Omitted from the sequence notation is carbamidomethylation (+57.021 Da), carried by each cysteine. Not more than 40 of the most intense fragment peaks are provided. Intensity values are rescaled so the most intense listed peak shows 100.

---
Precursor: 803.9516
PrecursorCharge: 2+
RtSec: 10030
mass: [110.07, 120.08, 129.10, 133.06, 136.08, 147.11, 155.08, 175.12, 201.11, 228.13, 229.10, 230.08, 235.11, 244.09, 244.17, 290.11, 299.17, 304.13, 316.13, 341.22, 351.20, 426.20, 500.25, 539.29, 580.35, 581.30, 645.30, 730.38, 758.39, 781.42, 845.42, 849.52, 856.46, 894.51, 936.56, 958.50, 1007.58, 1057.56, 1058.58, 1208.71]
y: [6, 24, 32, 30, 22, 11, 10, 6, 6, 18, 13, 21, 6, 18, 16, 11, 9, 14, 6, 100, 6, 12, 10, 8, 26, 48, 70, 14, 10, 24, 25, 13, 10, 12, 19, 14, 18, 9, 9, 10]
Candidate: [Carbamyl]-KPMSLASGLVPAAPPK, strong
Formula: C72H123N19O20S | Monoisotopic mass: 1605.8912 Da | Error: -1.6 ppm | Share of listed intensity explained: 34% | Backbone bonds with an ion: 7 of 15 | Protein: Microtubule-associated protein 4 (MAP4, P27816) | Protein's organism: Homo sapiens | Residues whose order the peaks leave open: K1-L5, G8-V10, P11-A13
Fragment matches: 341.22 [y_3], 129.10 [y_1-H2O], 580.35 [y_6], 936.56 [y_10], 1007.58 [y_11], 244.17 [y_2], 849.52 [y_9], 147.11 [y_1], 758.39 [b_7], 316.13 [internal-PMS]

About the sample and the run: Sample from Homo sapiens. The sample: strain: HEK293T; material: cells; method: Q Exactive, data-dependent MS/MS. Peptides were produced with trypsin as the protease. Fragmentation | HCD.